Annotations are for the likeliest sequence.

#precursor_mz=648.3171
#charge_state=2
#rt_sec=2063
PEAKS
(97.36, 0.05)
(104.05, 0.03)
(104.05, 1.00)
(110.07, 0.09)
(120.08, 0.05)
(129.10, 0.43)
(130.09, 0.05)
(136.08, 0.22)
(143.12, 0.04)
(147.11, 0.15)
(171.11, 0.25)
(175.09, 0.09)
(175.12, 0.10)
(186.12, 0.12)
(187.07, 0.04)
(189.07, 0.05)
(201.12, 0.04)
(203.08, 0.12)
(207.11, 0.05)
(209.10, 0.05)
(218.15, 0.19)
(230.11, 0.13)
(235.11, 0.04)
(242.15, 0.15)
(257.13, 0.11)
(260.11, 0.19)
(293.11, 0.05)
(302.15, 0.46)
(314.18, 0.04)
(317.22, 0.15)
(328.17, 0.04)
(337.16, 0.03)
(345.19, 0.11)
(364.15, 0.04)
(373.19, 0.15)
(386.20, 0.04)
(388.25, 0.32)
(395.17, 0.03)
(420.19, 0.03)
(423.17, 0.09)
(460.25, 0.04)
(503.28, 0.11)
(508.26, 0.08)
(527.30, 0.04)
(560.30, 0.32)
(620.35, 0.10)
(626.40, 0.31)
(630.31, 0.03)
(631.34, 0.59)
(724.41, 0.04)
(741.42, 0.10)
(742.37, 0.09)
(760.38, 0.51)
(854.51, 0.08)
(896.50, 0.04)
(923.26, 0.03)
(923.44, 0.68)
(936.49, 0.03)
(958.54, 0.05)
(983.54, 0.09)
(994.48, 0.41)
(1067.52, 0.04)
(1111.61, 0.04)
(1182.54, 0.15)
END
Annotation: y1 at 147.11 | y2 at 218.15 | y3 at 317.22 | y4 at 388.25 | y5 at 503.28 | y6 at 560.30 | y7 at 631.34 | y8 at 760.38 | y9 at 923.44 | y10 at 994.48 | y12 at 1182.54 | b2 at 171.11 | b3 at 302.15 | b4 at 373.19 | y1-H2O at 129.10 | y1-NH3 at 130.09 | y2-NH3 at 201.12 | y8-H2O at 742.37 | a2 at 143.12 | a4 at 345.19 | internal MA-CO at 175.09 | internal N[Deamidated]A at 187.07 | internal GM at 189.07 | internal MA at 203.08 | internal AY-CO at 207.11 | internal AY at 235.11 | internal AVA at 242.15 | internal GMA at 260.11 | internal YE at 293.11 | internal GMAY at 423.17 | M immonium at 104.05 | Y immonium at 136.08
Plausible peptides:
* LGMAYEAGN[Deamidated]AVAK | confident
Modifications: deamidation on N9
Molecular formula: C56H90N14O19S
Calculated mass: 1294.6227 Da
Mass error: -2.4 ppm
Bond coverage: 12 of 12
Protein: Aconitase (Pden_4567, A1BAT6)
Residues: 138-150
Taxon: Paracoccus denitrificans
Measured neutral mass: 1294.620 Da

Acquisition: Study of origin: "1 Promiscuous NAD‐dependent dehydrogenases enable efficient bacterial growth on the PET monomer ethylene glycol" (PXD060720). The origin of the sample is Paracoccus denitrificans SD1. Sample details: material: cells. The proteins underwent trypsin digestion. Acquisition: HCD on Orbitrap Exploris 480.